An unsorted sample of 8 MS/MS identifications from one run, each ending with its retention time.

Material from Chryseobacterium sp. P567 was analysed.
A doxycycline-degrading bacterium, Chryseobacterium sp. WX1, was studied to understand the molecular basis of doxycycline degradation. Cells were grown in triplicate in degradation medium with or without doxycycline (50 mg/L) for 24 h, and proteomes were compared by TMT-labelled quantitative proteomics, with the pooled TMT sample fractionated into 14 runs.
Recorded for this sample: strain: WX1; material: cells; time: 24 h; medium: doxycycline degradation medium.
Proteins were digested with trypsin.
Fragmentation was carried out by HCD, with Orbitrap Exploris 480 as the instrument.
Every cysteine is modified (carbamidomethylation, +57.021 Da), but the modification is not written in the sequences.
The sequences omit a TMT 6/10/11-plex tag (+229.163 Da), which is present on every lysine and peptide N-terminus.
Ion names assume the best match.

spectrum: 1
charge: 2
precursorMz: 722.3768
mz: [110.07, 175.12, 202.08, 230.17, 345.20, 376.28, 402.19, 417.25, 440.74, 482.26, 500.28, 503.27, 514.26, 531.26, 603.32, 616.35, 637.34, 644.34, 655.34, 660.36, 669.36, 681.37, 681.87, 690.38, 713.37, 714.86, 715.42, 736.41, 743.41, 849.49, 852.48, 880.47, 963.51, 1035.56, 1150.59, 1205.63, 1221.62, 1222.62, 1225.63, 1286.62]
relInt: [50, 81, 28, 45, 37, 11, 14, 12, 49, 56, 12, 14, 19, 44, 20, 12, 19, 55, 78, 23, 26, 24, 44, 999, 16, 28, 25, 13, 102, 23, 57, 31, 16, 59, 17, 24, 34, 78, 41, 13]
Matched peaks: 175.12 y1 +R | 417.25 y3 +LE | 345.20 b1 +D | 531.26 b3 +GE | 644.34 b4 +L | 743.41 b5 +V | 880.47 b6 +H | 440.74 b6++ | 514.26 b7++ +M[Oxidation] | 500.28 y4-CH4SO | 637.34 y5-CH4SO | 736.41 y6-CH4SO | 849.49 y7-CH4SO | 1035.56 y9-CH4SO | 963.51 b7-CH4SO | 1205.63 b9-CH4SO | 503.27 a3 | 616.35 a4 | 852.48 a6 | 690.38 parent-CH4SO++ | 713.37 parent-H2O++ | 110.07 Imm-H | 230.17 cleaved tag
Peptide call: DGELVHM[Oxidation]LER (high, 99%)
Retention time: 23.5 min

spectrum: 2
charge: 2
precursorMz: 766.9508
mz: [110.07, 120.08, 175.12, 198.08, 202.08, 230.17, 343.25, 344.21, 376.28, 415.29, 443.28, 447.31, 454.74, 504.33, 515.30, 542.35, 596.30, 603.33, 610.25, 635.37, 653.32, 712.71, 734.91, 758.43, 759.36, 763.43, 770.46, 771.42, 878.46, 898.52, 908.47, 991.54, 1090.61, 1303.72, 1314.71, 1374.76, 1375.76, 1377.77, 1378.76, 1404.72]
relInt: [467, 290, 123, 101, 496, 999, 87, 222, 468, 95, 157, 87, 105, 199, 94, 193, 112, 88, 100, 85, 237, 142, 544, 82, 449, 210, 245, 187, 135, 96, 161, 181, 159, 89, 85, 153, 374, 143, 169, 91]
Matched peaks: 376.28 y1 +K | 504.33 y2 +Q | 635.37 y3 +M | 763.43 y4 +Q | 878.46 y5 +D | 991.54 y6 +L | 1090.61 y7 +V | 344.21 b1 +N | 443.28 b2 +V | 542.35 b3 +V | 770.46 b5 +LD | 898.52 b6 +Q | 415.29 a2 | 758.43 parent-NH3++ | 230.17 cleaved tag
Peptide call: NVVLDQMQK (high, 99%)
Retention time: 30.4 min

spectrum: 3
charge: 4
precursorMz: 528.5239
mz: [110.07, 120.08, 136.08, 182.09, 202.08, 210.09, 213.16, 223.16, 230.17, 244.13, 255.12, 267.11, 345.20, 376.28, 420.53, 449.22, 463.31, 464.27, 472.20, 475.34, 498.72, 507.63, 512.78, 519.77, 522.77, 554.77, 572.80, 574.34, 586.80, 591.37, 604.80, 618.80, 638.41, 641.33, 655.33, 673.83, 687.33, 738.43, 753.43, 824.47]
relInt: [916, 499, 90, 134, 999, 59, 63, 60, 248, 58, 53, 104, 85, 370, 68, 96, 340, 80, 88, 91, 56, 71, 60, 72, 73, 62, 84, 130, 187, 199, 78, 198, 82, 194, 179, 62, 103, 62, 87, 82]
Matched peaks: 376.28 y1 +K | 463.31 y2 +S | 591.37 y3 +Q | 738.43 y4 +F | 345.20 b1 +D | 554.77 b7++ | 618.80 b8++ +Q | 687.33 b9++ +H | 574.34 y3-NH3 | 464.27 a2 | 110.07 Imm-H | 120.08 Imm-F | 230.17 cleaved tag
Peptide call: DFM[Oxidation]SRPEQHFQSK (high, 99%)
Retention time: 18.4 min

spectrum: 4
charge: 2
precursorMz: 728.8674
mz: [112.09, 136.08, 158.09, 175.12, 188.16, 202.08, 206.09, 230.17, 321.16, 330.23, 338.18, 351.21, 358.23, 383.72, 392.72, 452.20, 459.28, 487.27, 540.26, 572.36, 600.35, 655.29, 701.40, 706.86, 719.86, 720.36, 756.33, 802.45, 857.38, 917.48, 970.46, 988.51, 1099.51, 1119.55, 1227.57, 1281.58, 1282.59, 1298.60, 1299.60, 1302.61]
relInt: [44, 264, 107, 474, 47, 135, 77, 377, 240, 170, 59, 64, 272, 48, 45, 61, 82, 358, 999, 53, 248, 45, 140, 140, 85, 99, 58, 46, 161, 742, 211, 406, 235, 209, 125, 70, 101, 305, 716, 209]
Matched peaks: 175.12 y1 +R | 338.18 y2 +Y | 540.26 y4 +AM | 655.29 y5 +D | 756.33 y6 +T | 857.38 y7 +T | 970.46 y8 +I | 1099.51 y9 +E | 358.23 b1 +Q | 487.27 b2 +E | 600.35 b3 +I | 701.40 b4 +T | 802.45 b5 +T | 917.48 b6 +D | 988.51 b7 +A | 1119.55 b8 +M | 158.09 y1-NH3 | 321.16 y2-NH3 | 452.20 y3-NH3 | 330.23 a1 | 459.28 a2 | 572.36 a3 | 719.86 parent-H2O++ | 720.36 parent-NH3++ | 112.09 Imm-R-NH3 | 136.08 Imm-Y | 230.17 cleaved tag
Peptide call: QEITTDAMYR (high, 99%)
Retention time: 22.2 min

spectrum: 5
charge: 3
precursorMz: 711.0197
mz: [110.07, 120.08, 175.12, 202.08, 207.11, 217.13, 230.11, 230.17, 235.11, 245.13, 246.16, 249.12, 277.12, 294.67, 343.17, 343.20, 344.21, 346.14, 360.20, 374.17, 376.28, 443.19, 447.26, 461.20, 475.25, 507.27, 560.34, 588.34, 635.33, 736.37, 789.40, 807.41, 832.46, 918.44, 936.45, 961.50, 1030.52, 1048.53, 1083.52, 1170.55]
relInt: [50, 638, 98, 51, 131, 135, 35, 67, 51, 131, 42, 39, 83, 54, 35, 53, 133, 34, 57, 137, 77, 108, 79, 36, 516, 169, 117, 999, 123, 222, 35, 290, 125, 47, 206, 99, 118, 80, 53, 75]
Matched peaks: 175.12 y1 +R | 246.16 y2 +A | 360.20 y3 +N | 507.27 y4 +F | 635.33 y5 +Q | 736.37 y6 +T | 807.41 y7 +A | 936.45 y8 +E | 1083.52 y9 +F | 1170.55 y10 +S | 344.21 b1 +N | 475.25 b2 +M | 588.34 b3 +I | 832.46 b5 +PF | 961.50 b6 +E | 1048.53 b7 +S | 343.17 y3-NH3 | 789.40 y7-H2O | 918.44 y8-H2O | 1030.52 b7-H2O | 447.26 a2 | 560.34 a3 | 207.11 internal-SF-CO | 217.13 internal-PF-CO | 230.11 internal-TQ | 235.11 internal-SF | 245.13 internal-PF | 249.12 internal-FE-CO | 277.12 internal-FE | 374.17 internal-PFE | 461.20 internal-PFES | 120.08 Imm-F | 230.17 cleaved tag
Peptide call: NMIPFESFEATQFNAR (high, 99%)
Retention time: 40.6 min

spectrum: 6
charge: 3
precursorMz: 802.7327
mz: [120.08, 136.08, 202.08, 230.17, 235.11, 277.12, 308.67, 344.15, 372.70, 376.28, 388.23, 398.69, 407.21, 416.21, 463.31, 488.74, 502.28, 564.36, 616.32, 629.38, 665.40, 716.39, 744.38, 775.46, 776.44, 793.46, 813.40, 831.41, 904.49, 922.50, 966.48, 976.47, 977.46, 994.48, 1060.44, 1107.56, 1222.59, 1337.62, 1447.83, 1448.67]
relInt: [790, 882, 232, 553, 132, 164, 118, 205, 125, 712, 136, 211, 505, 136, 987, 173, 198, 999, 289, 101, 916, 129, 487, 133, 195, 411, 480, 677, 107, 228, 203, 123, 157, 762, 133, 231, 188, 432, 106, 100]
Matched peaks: 376.28 y1 +K | 463.31 y2 +S | 564.36 y3 +T | 665.40 y4 +T | 793.46 y5 +Q | 922.50 y6 +E | 502.28 b3 +GTN | 616.32 b4 +N | 744.38 b5 +Q | 831.41 b6 +S | 994.48 b7 +Y | 1107.56 b8 +I | 1222.59 b9 +D | 1337.62 b10 +D | 775.46 y5-H2O | 776.44 y5-NH3 | 904.49 y6-H2O | 813.40 b6-H2O | 976.47 b7-H2O | 977.46 b7-NH3 | 716.39 a5 | 966.48 a7 | 277.12 internal-FE | 344.15 internal-IDD | 120.08 Imm-F | 136.08 Imm-Y | 230.17 cleaved tag
Peptide call: GTNNQSYIDDFEQTTSK (high, 99%)
Retention time: 31.9 min

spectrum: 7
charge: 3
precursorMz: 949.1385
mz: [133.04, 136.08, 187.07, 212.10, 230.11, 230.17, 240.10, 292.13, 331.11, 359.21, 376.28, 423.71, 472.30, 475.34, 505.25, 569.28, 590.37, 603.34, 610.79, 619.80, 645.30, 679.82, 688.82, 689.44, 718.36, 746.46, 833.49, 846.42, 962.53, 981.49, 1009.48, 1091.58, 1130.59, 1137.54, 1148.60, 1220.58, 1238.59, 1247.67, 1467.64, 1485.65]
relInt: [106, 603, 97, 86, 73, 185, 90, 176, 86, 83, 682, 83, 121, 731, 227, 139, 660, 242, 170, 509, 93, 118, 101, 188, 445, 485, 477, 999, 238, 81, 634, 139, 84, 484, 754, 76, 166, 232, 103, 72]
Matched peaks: 376.28 y1 +K | 475.34 y2 +V | 590.37 y3 +D | 689.44 y4 +V | 746.46 y5 +G | 833.49 y6 +S | 962.53 y7 +E | 1091.58 y8 +E | 1148.60 y9 +G | 1247.67 y10 +V | 359.21 b1 +E | 472.30 b2 +L | 603.34 b3 +M | 718.36 b4 +D | 846.42 b5 +Q | 1009.48 b6 +Y | 1137.54 b7 +Q | 1238.59 b8 +T | 1485.65 b10 +CS | 1130.59 y9-H2O | 1220.58 b8-H2O | 1467.64 b10-H2O | 981.49 a6 | 187.07 internal-GE | 212.10 internal-QT-H2O | 230.11 internal-QT | 292.13 internal-QY | 133.04 Imm-C(cam) | 136.08 Imm-Y | 230.17 cleaved tag
Peptide call: ELMDQYQTCSLVGEESGVDVK (high, 99%)
Retention time: 35.0 min

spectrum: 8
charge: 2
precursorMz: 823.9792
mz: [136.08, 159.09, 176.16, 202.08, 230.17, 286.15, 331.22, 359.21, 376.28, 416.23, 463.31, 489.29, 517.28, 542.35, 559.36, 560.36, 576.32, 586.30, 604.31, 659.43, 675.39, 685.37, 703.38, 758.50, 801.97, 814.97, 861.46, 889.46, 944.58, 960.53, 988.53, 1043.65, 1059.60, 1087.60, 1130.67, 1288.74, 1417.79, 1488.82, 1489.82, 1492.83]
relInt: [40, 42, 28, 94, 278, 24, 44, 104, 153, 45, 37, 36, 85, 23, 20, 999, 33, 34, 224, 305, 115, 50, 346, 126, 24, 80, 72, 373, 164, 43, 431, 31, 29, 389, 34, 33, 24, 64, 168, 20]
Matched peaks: 376.28 y1 +K | 463.31 y2 +S | 560.36 y3 +P | 659.43 y4 +V | 758.50 y5 +V | 944.58 y6 +W | 1130.67 y8 +SV | 1288.74 y10 +GT | 359.21 b1 +E | 416.23 b2 +G | 517.28 b3 +T | 604.31 b4 +S | 703.38 b5 +V | 889.46 b6 +W | 988.53 b7 +V | 1087.60 b8 +V | 542.35 y3-H2O | 586.30 b4-H2O | 685.37 b5-H2O | 331.22 a1 | 489.29 a3 | 576.32 a4 | 675.39 a5 | 861.46 a6 | 960.53 a7 | 1059.60 a8 | 814.97 parent-H2O++ | 286.15 internal-VW | 159.09 Imm-W | 230.17 cleaved tag
Peptide call: EGTSVWVVPSK (high, 99%)
Retention time: 33.4 min